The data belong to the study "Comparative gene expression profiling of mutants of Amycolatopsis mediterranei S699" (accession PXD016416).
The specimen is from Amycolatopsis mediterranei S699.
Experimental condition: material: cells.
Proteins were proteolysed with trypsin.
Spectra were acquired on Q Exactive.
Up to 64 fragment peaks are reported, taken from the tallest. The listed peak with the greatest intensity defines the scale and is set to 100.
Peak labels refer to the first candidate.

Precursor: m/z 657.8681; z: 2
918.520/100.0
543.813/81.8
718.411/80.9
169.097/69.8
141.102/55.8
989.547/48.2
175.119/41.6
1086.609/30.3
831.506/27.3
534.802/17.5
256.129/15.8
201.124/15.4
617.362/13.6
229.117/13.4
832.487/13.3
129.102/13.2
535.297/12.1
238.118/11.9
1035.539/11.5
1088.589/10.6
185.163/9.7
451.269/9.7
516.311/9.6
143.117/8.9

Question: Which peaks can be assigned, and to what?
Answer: 175.12 (y1 +R) | 516.31 (y4 +LID) | 617.36 (y5 +T) | 718.41 (y6 +T) | 831.51 (y7 +L) | 918.52 (y8 +S) | 989.55 (y9 +A) | 1086.61 (y10 +P) | 543.81 (y10^2) | 229.12 (b2 +LD) | 534.80 (y10-18^2) | 535.30 (y10-17^2) | 201.12 (a2) | 141.10 (internal PA-28) | 169.10 (internal PA) | 238.12 (internal PAS-18) | 256.13 (internal PAS)

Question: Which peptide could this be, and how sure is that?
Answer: {"LDPASLTTLIDR": "high"}

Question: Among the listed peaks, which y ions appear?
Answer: y1, y4, y5, y6, y7, y8, y9 and y10.

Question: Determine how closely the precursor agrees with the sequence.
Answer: That is an error of +2.0 ppm, since the calculated m/z is 657.8668.

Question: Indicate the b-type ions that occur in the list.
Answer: b2.